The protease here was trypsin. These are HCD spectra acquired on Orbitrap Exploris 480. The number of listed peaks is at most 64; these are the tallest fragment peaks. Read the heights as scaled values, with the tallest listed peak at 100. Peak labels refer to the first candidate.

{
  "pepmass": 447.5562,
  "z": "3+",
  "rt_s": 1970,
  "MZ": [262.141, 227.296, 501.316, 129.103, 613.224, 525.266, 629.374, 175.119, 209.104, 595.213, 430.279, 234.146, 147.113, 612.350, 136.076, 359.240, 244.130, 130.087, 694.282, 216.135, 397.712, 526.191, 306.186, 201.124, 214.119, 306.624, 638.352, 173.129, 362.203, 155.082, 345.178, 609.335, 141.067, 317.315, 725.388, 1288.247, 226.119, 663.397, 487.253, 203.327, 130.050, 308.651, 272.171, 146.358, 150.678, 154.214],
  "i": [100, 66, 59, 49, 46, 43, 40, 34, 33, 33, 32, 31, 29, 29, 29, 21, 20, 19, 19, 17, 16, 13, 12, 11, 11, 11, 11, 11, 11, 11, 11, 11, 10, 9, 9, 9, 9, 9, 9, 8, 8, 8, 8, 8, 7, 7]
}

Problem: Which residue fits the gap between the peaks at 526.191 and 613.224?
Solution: For a gap of 87.033, the match is serine (S), with residue mass 87.032.

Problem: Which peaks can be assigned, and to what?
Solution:
- 175.119: y1
- 359.240: y3
- 430.279: y4
- 501.316: y5
- 629.374: y6
- 209.104: b2
- 526.191: b5
- 613.224: b6
- 612.350: y6-NH3
- 595.213: b6-H2O
- 694.282: b7-H2O
- 214.119: int(AAA)

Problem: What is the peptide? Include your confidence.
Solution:
#1 AHSDDSVQAAAIR	secure

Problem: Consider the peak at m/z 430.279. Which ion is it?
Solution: Ion y4 is the peak at m/z 430.279: the last 4 residues (AAIR), charge 1+.